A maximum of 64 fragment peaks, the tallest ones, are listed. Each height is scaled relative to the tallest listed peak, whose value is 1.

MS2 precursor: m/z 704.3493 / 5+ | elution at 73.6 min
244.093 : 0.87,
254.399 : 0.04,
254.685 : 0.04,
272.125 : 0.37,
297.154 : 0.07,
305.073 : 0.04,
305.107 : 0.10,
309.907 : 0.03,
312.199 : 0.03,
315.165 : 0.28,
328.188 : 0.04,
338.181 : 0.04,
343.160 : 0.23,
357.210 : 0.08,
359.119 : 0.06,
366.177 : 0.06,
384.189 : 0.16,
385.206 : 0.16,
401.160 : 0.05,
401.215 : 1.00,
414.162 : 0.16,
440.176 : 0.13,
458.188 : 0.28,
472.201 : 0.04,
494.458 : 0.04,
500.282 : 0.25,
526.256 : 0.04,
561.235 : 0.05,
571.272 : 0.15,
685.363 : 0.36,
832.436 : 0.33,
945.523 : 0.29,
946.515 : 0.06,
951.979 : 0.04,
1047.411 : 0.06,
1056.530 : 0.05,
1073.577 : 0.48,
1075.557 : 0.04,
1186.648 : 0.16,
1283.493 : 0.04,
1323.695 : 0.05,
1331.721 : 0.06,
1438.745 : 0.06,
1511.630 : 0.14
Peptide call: DAGVDIIPSNDFAHYDHVLDHIQLFNAVPER (prob. 0.90)
Modified residues: none
Calculated mass: 3516.7062 Da
Matched intensity: 83%
Protein's organism: Sordaria macrospora
Precursor neutral mass: 3516.710 Da
Order not fixed by the main ion series: D1-G3, I7-L19, D20-H21, N26-A27, P29-R31
Peak identities:
244.093 : 0.87 <b3>,
254.399 : 0.04 <n/a>,
254.685 : 0.04 <n/a>,
272.125 : 0.37 <GVD internal>,
297.154 : 0.07 <n/a>,
305.073 : 0.04 <n/a>,
305.107 : 0.10 <n/a>,
309.907 : 0.03 <n/a>,
312.199 : 0.03 <n/a>,
315.165 : 0.28 <a4>,
328.188 : 0.04 <VDI internal>,
338.181 : 0.04 <n/a>,
343.160 : 0.23 <b4>,
357.210 : 0.08 <n/a>,
359.119 : 0.06 <n/a>,
366.177 : 0.06 <LDH internal>,
384.189 : 0.16 <y3-NH3>,
385.206 : 0.16 <GVDI internal>,
401.160 : 0.05 <n/a>,
401.215 : 1.00 <y3>,
414.162 : 0.16 <PSND internal>,
440.176 : 0.13 <b5-H2O>,
458.188 : 0.28 <b5>,
472.201 : 0.04 <n/a>,
494.458 : 0.04 <n/a>,
500.282 : 0.25 <y4>,
526.256 : 0.04 <n/a>,
561.235 : 0.05 <PSNDF internal>,
571.272 : 0.15 <b6>,
685.363 : 0.36 <y6>,
832.436 : 0.33 <y7>,
945.523 : 0.29 <y8>,
946.515 : 0.06 <n/a>,
951.979 : 0.04 <n/a>,
1047.411 : 0.06 <n/a>,
1056.530 : 0.05 <n/a>,
1073.577 : 0.48 <y9>,
1075.557 : 0.04 <n/a>,
1186.648 : 0.16 <y10>,
1283.493 : 0.04 <n/a>,
1323.695 : 0.05 <n/a>,
1331.721 : 0.06 <n/a>,
1438.745 : 0.06 <y12>,
1511.630 : 0.14 <n/a>

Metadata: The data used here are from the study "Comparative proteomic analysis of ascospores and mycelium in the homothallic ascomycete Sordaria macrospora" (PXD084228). Sample: Sordaria macrospora. Recorded for this sample: genotype: wild type; medium: SWG medium. Proteolytic enzyme: trypsin. The mass spectrometer used was Q Exactive HF, with HCD as the fragmentation method.